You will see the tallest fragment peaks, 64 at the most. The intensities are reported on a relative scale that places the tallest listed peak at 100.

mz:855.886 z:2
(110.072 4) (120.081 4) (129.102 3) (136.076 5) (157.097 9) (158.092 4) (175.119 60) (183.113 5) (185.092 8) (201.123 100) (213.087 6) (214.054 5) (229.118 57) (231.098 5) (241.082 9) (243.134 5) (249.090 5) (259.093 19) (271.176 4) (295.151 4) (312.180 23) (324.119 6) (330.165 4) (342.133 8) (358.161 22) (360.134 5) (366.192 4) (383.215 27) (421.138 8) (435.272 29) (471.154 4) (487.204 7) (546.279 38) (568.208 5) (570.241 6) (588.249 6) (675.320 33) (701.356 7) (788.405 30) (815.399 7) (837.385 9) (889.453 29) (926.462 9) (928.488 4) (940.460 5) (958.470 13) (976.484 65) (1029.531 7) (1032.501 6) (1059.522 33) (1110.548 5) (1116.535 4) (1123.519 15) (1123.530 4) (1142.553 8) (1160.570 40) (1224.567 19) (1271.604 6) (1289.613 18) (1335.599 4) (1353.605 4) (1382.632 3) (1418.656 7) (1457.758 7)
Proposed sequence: DLEETM[Oxidation]STLEYAHR, 99%
Chemical formula: C71H111N19O28S
Calculated mass: 1709.7567 Da
Matched intensity: 79%
Cleavages seen: 12 of 13
Identified fragments: 175.119 [y1]; 312.180 [y2]; 383.215 [y3]; 546.279 [y4]; 675.320 [y5]; 788.405 [y6]; 889.453 [y7]; 976.484 [y8]; 1123.519 [y9]; 1224.567 [y10]; 1353.605 [y11]; 229.118 [b2]; 358.161 [b3]; 487.204 [b4]; 588.249 [b5]; 158.092 [y1-NH3]; 295.151 [y2-NH3]; 366.192 [y3-NH3]; 958.470 [y8-H2O]; 1059.522 [y9-CH4SO]; 1160.570 [y10-CH4SO]; 1289.613 [y11-CH4SO]; 1335.599 [y11-H2O]; 1418.656 [y12-CH4SO]; 570.241 [b5-H2O]; 201.123 [a2]; 330.165 [a3]; 213.087 [internal ET-H2O]; 231.098 [internal ET]; 241.082 [internal EE-H2O]; 243.134 [internal LE]; 249.090 [internal TM[Oxidation]]; 259.093 [internal EE]; 110.072 [imm(H)]; 136.076 [imm(Y)]

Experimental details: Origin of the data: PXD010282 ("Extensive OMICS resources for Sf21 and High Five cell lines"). Organisms in this study: Spodoptera frugiperda and Trichoplusia ni. Recorded for this sample: strain: Sf21; material: cells; extract: tryptic peptides, high pH reversed-phase prefractionated; method: MaxQuant Andromeda peak list, HCD FTMS. Proteolysis: trypsin. The peak lists were processed by MaxQuant, which moves fragments of known charge to their 1+ m/z.